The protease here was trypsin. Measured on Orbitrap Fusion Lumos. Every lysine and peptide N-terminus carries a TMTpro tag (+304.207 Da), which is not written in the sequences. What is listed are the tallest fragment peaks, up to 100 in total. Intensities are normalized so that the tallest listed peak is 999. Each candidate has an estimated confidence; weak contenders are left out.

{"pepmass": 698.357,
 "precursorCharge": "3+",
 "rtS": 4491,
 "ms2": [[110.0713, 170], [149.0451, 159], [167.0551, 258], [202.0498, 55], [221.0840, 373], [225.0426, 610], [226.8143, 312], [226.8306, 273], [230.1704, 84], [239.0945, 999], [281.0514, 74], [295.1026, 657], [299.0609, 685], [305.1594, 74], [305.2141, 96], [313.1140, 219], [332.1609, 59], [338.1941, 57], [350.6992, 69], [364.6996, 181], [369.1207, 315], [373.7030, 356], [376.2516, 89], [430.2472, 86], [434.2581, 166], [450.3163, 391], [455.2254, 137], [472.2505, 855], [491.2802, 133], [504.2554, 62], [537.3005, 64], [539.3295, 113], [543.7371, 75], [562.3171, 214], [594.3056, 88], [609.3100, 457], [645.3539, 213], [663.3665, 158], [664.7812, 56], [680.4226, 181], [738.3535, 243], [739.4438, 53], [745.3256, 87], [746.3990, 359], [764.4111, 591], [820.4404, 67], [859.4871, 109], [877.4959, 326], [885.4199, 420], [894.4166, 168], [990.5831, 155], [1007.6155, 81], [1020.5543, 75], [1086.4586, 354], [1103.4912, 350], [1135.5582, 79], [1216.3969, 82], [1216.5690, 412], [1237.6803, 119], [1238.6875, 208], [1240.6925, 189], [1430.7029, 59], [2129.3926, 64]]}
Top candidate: EGATTLLW[Dioxidation]FEHPAER, probability 90%
Modified residues: dioxidation on W8
Formula: C88[13C]7H142N22[15N]2O29
Theoretical neutral mass: 2092.0550 Da
Matched intensity: 43%
Bond coverage: 11 of 14
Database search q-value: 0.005
Observed mass: 2092.049 Da
Order not fixed by the main ion series: P12-R15
Fragment matches:
imm H 110.0713
y5++ 305.1594
whole tag 305.2141
int. LW[Dioxidation] 332.1609
b1 434.2581
y4-NH3 455.2254
y4 472.2505
b2 491.2802
y8-NH3++ 543.7371
b3 562.3171
y5 609.3100
b4-H2O 645.3539
b4 663.3665
y6 738.3535
b5-H2O 746.3990
b5 764.4111
b6-H2O 859.4871
b6 877.4959
y7 885.4199
b7 990.5831
y8-NH3 1086.4586
y8 1103.4912
y9 1216.5690
y11 1430.7029